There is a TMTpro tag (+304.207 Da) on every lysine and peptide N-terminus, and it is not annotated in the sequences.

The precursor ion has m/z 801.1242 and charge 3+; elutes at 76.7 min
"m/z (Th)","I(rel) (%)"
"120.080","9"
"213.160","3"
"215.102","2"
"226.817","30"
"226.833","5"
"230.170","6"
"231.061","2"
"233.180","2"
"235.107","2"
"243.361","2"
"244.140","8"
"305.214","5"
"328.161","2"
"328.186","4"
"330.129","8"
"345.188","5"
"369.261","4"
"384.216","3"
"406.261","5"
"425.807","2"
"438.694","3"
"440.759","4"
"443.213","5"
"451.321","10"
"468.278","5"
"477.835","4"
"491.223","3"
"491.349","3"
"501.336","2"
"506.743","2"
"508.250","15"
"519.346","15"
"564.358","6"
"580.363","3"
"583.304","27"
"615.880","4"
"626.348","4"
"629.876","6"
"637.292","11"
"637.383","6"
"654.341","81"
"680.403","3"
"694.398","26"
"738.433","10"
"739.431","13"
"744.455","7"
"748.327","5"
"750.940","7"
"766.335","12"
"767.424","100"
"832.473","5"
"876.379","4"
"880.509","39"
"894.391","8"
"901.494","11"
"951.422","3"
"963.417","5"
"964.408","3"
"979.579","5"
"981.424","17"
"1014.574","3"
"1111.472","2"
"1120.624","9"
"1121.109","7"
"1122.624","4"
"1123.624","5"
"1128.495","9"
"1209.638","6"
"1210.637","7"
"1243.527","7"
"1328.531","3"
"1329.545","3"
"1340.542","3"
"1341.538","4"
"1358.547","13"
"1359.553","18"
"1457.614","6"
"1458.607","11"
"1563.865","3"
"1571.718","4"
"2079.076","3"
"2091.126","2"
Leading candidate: KISW[+3.9949]MEIYTGEK, probability 40%; else something unlisted, probability 60%
Neutral mass: 2400.351 Da
Interpreted peaks: y1 = 451.321, y2 = 580.363, y3 = 637.383, y4 = 738.433, y5 = 901.494, y6 = 1014.574, b1 2+ = 369.261, b2 2+ = 425.807, b4 2+ = 564.358, b5 2+ = 629.876, b6 2+ = 694.398, b7 2+ = 750.940, b8 2+ = 832.473, cleaved tag = 305.214

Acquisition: Digestion of the proteins employed trypsin. Data were collected on Orbitrap Fusion Lumos.